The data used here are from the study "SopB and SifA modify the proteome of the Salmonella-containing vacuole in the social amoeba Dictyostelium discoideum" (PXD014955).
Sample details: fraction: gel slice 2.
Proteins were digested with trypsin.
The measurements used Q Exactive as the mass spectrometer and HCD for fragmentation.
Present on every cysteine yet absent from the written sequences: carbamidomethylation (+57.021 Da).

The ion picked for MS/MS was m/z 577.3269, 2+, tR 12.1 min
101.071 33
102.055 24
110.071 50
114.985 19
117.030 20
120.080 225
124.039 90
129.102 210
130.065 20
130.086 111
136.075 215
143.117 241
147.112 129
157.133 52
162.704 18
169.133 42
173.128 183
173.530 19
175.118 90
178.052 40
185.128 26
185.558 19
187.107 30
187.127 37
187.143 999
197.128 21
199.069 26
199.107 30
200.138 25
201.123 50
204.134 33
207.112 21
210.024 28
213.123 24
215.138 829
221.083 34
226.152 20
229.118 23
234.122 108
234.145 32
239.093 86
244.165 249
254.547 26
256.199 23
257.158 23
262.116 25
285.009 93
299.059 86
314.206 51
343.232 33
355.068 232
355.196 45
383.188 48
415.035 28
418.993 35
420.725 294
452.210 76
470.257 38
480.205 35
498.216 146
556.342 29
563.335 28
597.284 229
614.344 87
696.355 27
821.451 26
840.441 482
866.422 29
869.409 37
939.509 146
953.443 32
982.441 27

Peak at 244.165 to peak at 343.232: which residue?
Peak-to-peak difference 99.067; matches valine (V), residue mass 99.068.

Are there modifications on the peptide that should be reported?
No, nothing to report.

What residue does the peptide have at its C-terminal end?
The residue is lysine (K).

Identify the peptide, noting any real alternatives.
TIVPEGVDVPK - high, 99%

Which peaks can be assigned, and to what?
102.06: immonium E
129.10: y1-H2O
130.09: y1-NH3
147.11: y1
187.14: a2
197.13: b2-H2O
215.14: b2
226.15: y2-H2O
244.17: y2
314.21: b3
343.23: y3
383.19: int VPEG
420.73: y8++
470.26: y9++
498.22: int PEGVD
597.28: int PEGVDV
614.34: y6
840.44: y8
939.51: y9

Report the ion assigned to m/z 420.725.
The peak at m/z 420.725 comes from y8++, that is, the last 8 residues (PEGVDVPK), charge 2+.

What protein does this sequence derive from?
ABC transporter G family member 3 (abcG3, Q8T690, Dictyostelium discoideum), residues 1082 to 1092.